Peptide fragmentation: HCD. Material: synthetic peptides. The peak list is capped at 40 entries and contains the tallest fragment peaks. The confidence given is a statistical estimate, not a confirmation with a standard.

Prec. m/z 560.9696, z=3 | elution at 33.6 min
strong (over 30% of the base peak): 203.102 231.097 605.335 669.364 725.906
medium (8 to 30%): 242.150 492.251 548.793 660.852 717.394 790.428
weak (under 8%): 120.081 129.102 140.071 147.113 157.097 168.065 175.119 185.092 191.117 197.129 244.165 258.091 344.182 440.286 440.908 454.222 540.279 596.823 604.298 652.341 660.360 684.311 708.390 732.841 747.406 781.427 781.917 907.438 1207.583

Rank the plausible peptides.
TELQLLNQLHC[Carbamidomethyl]RR
Reliability: 0.99

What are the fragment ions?
y1	175.12
a2	203.10
b2	231.10
int(LQ)	242.15
b3	344.18
y7^2+	492.25
y8-NH3^2+	540.28
y8^2+	548.79
y9-NH3^2+	596.82
y9^2+	605.34
y10-NH3^2+	660.85
y10^2+	669.36
y11-NH3^2+	717.39
y11^2+	725.91
y12-H2O^2+	781.43
y12-NH3^2+	781.92
y12^2+	790.43